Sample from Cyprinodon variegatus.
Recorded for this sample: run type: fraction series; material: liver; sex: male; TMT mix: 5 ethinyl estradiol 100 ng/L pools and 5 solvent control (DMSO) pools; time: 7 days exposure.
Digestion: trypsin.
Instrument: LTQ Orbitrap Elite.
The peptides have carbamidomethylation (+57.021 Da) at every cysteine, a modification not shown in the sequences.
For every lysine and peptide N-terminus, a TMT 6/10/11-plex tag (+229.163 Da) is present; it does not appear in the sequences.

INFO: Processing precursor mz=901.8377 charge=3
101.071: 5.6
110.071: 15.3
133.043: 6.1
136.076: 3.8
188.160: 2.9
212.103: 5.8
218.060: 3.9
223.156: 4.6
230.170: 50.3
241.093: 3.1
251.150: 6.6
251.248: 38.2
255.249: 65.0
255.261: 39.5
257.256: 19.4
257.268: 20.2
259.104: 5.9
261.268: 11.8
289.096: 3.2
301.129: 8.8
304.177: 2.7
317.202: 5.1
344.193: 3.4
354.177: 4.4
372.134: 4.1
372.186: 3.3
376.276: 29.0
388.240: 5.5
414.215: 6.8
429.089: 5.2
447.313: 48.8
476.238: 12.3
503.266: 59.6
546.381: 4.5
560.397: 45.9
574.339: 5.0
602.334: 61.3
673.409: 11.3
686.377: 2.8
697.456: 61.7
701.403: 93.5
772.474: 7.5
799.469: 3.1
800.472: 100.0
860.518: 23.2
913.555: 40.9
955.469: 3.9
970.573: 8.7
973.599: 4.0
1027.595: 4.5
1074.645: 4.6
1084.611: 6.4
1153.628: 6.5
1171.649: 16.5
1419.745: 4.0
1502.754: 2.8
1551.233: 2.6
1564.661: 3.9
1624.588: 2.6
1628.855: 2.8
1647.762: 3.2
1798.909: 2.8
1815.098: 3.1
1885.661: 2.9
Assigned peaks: 376.276: y1+; 447.313: y2+; 560.397: y3+; 697.456: y4+; 860.518: y5+; 973.599: y6+; 1074.645: y7+; 317.202: b1+; 388.240: b2+; 503.266: b3+; 602.334: b4+; 701.403: b5+; 800.472: b6+; 913.555: b7+; 970.573: b8+; 1027.595: b9+; 1084.611: b10+; 1171.649: b11+; 574.339: a4+; 673.409: a5+; 772.474: a6+; 218.060: int GC; 223.156: int HL-CO; 251.150: int HL; 259.104: int GGGS; 289.096: int CQ; 301.129: int YH; 414.215: int LYH; 101.071: immonium Q; 110.071: immonium H; 133.043: immonium C(cam); 136.076: immonium Y; 230.170: tag ion
Sequences that fit:
1) SADVVVIGGGSLGCQTLYHLAK	0.99
Modified residues: only the fixed ones
Calculated mass: 2702.4831 Da
Precursor error: +3.0 ppm
Observed mass: 2702.491 Da